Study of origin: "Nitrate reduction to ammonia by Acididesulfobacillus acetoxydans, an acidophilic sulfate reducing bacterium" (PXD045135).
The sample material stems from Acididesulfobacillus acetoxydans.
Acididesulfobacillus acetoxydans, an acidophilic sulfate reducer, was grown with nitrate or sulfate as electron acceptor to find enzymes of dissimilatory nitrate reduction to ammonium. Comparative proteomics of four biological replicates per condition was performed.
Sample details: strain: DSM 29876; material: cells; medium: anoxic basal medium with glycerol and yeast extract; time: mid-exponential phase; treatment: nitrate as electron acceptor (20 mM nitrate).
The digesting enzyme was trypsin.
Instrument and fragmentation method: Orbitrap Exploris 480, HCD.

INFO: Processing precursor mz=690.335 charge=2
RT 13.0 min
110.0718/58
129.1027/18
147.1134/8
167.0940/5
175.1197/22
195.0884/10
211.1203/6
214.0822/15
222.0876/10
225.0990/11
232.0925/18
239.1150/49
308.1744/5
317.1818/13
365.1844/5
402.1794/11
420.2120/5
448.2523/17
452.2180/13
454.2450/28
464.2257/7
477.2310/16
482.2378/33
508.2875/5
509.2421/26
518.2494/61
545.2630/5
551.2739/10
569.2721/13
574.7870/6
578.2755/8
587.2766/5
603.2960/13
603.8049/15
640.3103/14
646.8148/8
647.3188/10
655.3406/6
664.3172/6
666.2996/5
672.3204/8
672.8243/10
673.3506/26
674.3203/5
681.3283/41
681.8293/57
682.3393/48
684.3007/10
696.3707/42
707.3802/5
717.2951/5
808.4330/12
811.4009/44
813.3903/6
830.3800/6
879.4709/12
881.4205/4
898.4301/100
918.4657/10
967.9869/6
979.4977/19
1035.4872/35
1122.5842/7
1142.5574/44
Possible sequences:
  SSGLHSN(+0.98)GYSLTR - confident
Formula: C57H90N18O22; Calculated mass: 1378.6477 Da; Share of listed intensity explained: 57%; Backbone bonds with an ion: 8 of 12; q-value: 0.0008; Precursor neutral mass: 1378.655 Da
Annotated peaks:
m/z 110.07: H immonium
m/z 175.12: y1
m/z 214.08: b3-H2O
m/z 225.10: internal HS
m/z 232.09: b3
m/z 308.17: internal GLH
m/z 454.25: a5
m/z 464.23: b5-H2O
m/z 482.24: b5
m/z 509.24: y9-H2O++
m/z 518.25: y9++
m/z 569.27: b6
m/z 574.79: y10++
m/z 603.30: y11++
m/z 646.81: y12++
m/z 647.32: y12++ isotope
m/z 681.33: p-H2O++
m/z 681.83: p-NH3++
m/z 684.30: b7
m/z 696.37: y6
m/z 811.40: y7
m/z 898.43: y8
m/z 1035.49: y9